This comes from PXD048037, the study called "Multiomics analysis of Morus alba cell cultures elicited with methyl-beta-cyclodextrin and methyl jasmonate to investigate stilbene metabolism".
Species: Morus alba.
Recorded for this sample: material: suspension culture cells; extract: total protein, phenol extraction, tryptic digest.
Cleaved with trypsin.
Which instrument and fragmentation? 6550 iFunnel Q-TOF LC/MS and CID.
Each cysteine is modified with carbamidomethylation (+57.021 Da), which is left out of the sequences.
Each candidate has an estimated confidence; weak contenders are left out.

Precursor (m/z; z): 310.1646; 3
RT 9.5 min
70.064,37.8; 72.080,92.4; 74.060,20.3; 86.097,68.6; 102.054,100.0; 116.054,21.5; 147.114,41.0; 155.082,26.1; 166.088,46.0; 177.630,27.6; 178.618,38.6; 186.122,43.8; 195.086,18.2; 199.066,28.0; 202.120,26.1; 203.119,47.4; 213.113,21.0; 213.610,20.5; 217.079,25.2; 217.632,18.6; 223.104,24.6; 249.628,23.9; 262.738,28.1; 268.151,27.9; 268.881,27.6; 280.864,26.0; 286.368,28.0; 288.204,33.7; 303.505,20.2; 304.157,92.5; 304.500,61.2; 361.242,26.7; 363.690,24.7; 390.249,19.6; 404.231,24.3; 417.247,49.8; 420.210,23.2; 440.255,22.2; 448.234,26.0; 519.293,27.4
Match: THDVDTIK
Match confidence: possible
Interpreted peaks: immonium V (72.08) | y1(2+) (74.06) | immonium L/I (86.10) | y1 (147.11) | prec-18(3+) (304.16) | y3 (361.24)